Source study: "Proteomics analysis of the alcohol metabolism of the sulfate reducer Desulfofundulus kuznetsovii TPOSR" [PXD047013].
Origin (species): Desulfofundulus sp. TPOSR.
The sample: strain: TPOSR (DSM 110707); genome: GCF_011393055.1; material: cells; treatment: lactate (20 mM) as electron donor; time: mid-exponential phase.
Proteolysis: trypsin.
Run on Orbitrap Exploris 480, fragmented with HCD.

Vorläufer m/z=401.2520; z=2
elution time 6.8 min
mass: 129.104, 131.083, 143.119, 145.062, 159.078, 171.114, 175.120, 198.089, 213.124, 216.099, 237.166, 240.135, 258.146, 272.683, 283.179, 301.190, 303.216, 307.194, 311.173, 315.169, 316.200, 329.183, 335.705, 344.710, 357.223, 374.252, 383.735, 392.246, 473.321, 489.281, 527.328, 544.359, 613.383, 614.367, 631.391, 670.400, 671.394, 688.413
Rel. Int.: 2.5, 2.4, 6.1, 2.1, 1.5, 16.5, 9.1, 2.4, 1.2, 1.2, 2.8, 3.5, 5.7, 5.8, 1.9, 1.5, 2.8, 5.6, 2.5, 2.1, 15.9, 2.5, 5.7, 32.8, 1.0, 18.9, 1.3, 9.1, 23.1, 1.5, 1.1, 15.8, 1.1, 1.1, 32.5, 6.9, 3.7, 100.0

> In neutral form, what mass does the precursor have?
The neutral mass is 800.489 Da, from (m/z − 1.00728) × 2.

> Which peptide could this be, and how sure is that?
* IGSAVAKR (0.99)

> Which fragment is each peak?
688.413 [y7], 344.710 [y7(2+)], 631.391 [y6], 473.321 [y4], 374.252 [y3], 171.114 [b2], 316.200 [y6(2+)], 544.359 [y5], 175.120 [y1], 392.246 [p-H2O(2+)], 670.400 [y7-H2O], 143.119 [a2], 272.683 [y5(2+)], 335.705 [y7-H2O(2+)], 258.146 [b3], 307.194 [y6-H2O(2+)], 240.135 [b3-H2O], 237.166 [y4(2+)], 303.216 [y2], 311.173 [b4-H2O], 329.183 [b4], 198.089 [int(GSA-H2O)], 131.083 [int(SA-CO)], 315.169 [int(GSAV)], 145.062 [int(GS)], 159.078 [int(SA)], 301.190 [a4], 216.099 [int(GSA)], 614.367 [y6-NH3], 613.383 [y6-H2O], 527.328 [y5-NH3], 357.223 [y3-NH3]

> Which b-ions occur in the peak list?
b2, b3 and b4.

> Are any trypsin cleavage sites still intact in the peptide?
Yes, 1; the enzyme did not cut after K7.

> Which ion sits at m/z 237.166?
The identity of the m/z 237.166 peak is y4(2+): the last 4 residues (VAKR), charge 2+.

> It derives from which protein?
D-3-phosphoglycerate dehydrogenase (GFC01_12310, A0A6N7ISH2, Desulfofundulus thermobenzoicus), residues 152 to 159.